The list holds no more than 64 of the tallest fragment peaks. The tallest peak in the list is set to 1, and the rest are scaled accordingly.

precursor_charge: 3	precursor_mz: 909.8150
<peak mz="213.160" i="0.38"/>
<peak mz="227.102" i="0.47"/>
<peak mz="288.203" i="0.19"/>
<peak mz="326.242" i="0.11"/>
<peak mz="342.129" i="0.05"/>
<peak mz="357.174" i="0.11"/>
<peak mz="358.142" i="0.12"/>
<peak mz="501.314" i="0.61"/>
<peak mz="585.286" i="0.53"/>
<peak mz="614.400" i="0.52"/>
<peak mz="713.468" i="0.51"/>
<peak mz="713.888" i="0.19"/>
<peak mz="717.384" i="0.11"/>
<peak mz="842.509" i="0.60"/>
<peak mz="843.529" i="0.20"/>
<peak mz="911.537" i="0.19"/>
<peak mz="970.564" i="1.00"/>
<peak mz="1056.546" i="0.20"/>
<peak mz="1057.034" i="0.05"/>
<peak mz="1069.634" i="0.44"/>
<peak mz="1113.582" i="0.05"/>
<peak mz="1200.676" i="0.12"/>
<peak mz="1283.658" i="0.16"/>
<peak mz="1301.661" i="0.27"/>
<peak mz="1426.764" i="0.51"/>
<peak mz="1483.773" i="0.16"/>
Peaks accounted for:
- b2, 213.160
- internal EP, 227.102
- y2, 288.203
- b3, 326.242
- internal DEP, 342.129
- internal VQE, 357.174
- internal PEM, 358.142
- y4, 501.314
- internal PTSALD, 585.286
- y5, 614.400
- y6, 713.468
- y12²⁺, 713.888
- b6, 717.384
- y7, 842.509
- y8, 970.564
- y9, 1069.634
- y10, 1200.676
- b12-H2O, 1283.658
- b12, 1301.661
- y12, 1426.764
Plausible peptides:
1. VILFDEPTSALDPEMVQEVLNVIR (confidence 99%)
Molecular formula: C122H199N29O39S
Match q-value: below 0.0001
Source protein: Arginine/ornithine transport ATP-binding protein AotP (aotP, Q88R51)
Protein positions: 174-197
Precursor neutral mass: 2726.423 Da
Residues the ladder does not order: V1-I2, F4-E6, P7-D12, P13-E14, N21-V22, I23-R24

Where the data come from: Sample organism: Pseudomonas putida KT2440. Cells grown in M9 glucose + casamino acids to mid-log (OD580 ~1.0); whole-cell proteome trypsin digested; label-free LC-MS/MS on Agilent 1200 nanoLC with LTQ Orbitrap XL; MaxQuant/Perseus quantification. The enzyme used for digestion was trypsin. Instrument: LTQ Orbitrap XL.